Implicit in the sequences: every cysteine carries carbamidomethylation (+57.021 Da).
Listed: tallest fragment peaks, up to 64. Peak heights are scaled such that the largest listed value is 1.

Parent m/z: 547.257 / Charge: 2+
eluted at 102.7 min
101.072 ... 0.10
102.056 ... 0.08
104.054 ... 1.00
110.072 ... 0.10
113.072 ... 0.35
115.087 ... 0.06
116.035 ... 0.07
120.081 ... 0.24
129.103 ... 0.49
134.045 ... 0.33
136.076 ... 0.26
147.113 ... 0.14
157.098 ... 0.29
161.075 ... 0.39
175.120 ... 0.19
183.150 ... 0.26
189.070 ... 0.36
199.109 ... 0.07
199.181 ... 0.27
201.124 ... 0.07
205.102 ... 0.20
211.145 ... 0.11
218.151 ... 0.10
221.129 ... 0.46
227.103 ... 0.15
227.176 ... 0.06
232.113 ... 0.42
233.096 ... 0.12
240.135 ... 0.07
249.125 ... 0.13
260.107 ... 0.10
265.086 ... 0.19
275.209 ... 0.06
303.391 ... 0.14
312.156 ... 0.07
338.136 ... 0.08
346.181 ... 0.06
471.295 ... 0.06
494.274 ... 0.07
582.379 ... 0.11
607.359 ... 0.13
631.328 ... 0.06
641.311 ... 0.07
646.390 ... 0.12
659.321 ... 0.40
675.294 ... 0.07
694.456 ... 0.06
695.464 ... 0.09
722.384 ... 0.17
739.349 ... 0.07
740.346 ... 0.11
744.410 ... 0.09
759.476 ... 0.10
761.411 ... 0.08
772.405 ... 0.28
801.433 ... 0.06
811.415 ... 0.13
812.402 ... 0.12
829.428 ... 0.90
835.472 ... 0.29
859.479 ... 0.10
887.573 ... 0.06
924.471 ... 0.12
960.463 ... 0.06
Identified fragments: {"134.05": "y1", "265.09": "y2", "659.32": "b6", "772.41": "b7", "829.43": "b8", "960.46": "b9", "116.04": "y1-H2O", "641.31": "b6-H2O", "811.42": "b8-H2O", "812.40": "b8-NH3", "631.33": "a6", "744.41": "a7", "801.43": "a8", "104.05": "imm(M)"}
First choice: KGMNDLLGMD [0.75]; or anything else [0.25]
Precursor neutral mass: 1092.499 Da

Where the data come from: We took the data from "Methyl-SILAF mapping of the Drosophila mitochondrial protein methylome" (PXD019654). The sample comes from Drosophila melanogaster. Proteolysis was carried out with trypsin. Fragment ions were generated by HCD.